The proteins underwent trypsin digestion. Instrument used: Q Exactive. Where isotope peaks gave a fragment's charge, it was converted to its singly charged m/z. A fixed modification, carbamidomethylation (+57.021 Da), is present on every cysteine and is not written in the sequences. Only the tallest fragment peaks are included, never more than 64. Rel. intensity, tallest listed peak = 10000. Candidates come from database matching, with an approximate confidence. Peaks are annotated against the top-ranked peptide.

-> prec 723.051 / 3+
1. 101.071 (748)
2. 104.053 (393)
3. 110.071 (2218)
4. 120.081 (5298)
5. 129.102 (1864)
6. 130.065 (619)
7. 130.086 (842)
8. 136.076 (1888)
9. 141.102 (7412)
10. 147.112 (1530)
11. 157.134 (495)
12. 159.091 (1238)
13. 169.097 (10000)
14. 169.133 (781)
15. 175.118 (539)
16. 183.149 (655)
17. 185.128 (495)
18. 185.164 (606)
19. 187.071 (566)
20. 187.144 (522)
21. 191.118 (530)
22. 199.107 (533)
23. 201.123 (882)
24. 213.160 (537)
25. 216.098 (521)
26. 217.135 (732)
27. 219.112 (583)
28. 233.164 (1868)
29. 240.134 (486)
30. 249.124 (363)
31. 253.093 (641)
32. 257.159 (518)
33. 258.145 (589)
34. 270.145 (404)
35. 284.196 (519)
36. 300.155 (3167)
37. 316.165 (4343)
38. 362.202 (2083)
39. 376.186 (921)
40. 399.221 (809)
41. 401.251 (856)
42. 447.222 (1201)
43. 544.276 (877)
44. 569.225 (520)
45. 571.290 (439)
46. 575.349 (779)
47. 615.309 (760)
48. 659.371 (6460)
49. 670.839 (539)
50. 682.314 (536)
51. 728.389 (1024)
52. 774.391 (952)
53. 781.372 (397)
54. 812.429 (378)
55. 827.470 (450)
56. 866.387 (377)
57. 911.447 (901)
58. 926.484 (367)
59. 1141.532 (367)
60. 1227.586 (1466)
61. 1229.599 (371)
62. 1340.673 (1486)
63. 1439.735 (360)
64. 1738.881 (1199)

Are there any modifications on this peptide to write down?
Modifications to report: none.

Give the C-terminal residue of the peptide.
K = lysine.

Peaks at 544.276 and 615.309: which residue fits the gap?
The gap comes to 71.033. The residue that fits is alanine (A), residue mass 71.037.

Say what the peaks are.
101.07 (imm(Q)), 110.07 (imm(H)), 120.08 (imm(F)), 129.10 (y1-H2O), 130.09 (y1-NH3), 141.10 (a2), 147.11 (y1), 157.13 (internal-AL-CO), 169.10 (b2), 185.13 (internal-AL), 185.16 (internal-LV-CO), 187.07 (internal-DA), 191.12 (internal-AF-CO), 201.12 (internal-LS), 213.16 (internal-LV), 216.10 (internal-SQ), 219.11 (internal-AF), 253.09 (internal-HD), 257.16 (y2-H2O), 258.15 (y2-NH3), 284.20 (internal-ALV), 300.16 (internal-IDA), 316.17 (b3), 362.20 (y3), 376.19 (internal-FID), 399.22 (internal-DALV), 447.22 (y8-H2O(2+)), 544.28 (b5), 615.31 (b6), 659.37 (y6), 670.84 (y12(2+)), 728.39 (b7), 774.39 (y7), 812.43 (y15(2+)), 827.47 (b8), 911.45 (y8), 926.48 (y17(2+)), 1227.59 (y11), 1340.67 (y12), 1439.74 (y13), 1738.88 (y16)

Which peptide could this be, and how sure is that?
PAFIDALVLSTQHDPSISQK
Certainty: high

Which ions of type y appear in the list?
y1, y3, y6, y7, y8, y11, y12, y13, y15, y16 and y17.

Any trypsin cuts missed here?
Missed cleavages: none.